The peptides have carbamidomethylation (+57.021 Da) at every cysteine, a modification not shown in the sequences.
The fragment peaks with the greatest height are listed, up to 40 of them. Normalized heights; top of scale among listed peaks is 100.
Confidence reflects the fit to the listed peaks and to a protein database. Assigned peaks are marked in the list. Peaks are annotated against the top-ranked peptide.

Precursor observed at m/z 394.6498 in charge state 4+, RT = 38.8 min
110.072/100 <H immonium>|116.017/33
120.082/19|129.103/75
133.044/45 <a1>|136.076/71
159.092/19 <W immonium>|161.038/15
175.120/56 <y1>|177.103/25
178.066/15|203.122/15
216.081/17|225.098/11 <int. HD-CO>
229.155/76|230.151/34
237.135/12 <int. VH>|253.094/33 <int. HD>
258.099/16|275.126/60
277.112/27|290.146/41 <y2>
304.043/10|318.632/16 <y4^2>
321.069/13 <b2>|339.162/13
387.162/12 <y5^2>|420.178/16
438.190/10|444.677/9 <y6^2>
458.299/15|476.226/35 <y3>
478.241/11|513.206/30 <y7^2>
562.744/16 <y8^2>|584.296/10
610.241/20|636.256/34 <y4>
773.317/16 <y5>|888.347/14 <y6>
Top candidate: CCMVHDHCWDR, confident, 99%
Modified residues: only the fixed ones
Mass error: +4.1 ppm
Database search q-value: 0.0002
Protein: Phospholipase A2-like central domain-containing protein (NEMVEDRAFT_v1g29089, A7RYD8)
Protein positions: 39-49
Organism: Nematostella vectensis
Stretches of unproven order: none

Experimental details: Sample species: Nematostella vectensis. Sample conditions: material: whole polyps (3 females pooled); strain: North Carolina population; treatment: control (20 °C, normal conditions). The proteins underwent trypsin digestion. Instrument: Q Exactive; fragmentation: HCD.